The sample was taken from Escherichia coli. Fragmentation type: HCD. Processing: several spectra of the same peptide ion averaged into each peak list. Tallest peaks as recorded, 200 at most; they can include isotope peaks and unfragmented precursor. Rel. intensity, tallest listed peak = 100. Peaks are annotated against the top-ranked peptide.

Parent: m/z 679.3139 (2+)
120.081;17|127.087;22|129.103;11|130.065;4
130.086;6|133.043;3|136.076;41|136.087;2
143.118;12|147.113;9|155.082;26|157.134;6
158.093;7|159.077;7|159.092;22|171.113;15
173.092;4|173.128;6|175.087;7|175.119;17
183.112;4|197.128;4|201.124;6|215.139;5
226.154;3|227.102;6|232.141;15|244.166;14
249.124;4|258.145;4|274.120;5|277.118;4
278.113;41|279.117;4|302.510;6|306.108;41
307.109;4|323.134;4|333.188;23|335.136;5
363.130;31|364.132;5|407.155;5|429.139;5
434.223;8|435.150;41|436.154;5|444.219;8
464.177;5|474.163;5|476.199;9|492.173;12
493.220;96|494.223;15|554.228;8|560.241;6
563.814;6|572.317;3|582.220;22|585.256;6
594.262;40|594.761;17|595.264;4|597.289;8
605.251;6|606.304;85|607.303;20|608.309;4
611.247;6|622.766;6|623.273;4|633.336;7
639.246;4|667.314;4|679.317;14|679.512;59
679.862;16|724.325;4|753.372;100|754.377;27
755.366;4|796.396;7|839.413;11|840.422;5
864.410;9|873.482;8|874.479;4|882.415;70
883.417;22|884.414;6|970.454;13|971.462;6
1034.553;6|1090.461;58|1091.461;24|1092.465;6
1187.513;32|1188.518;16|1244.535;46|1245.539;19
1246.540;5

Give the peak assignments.
imm(F): 120.081
internal GP-CO: 127.087
imm(C(cam)): 133.043
imm(Y): 136.076
a2: 143.118
internal GP: 155.082
y1-NH3: 158.093
internal TG: 159.077
b2: 171.113
y1: 175.119
y2: 232.141
internal EF-CO: 249.124
internal IC(+57.02): 274.120
internal EF: 277.118
internal PY(+44.99)-CO: 278.113
internal PY(+44.99)-CO iso1: 279.117
internal PY(+44.99): 306.108
internal PY(+44.99) iso1: 307.109
y3: 333.188
internal GPY(+44.99): 363.130
internal GPY(+44.99) iso1: 364.132
internal PY(+44.99)E: 435.150
internal PY(+44.99)E iso1: 436.154
internal GPY(+44.99)E: 492.173
y4: 493.220
y4 iso1: 494.223
internal PY(+44.99)EF: 582.220
y9-H2O++: 585.256
y9++: 594.262
y9++ iso1: 594.761
y9++ iso2: 595.264
b5: 605.251
y5: 606.304
y5 iso1: 607.303
y5 iso2: 608.309
y10++: 622.766
y10++ iso1: 623.273
p++: 679.317
y6: 753.372
y6 iso1: 754.377
y7-H2O: 864.410
y7: 882.415
y7 iso1: 883.417
y7 iso2: 884.414
y8: 1090.461
y8 iso1: 1091.461
y8 iso2: 1092.465
y9: 1187.513
y9 iso1: 1188.518
y10: 1244.535
y10 iso1: 1245.539
y10 iso2: 1246.540

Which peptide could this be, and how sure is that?
LGPY(+44.99)EFIC(+57.02)TGR (confidence 99%)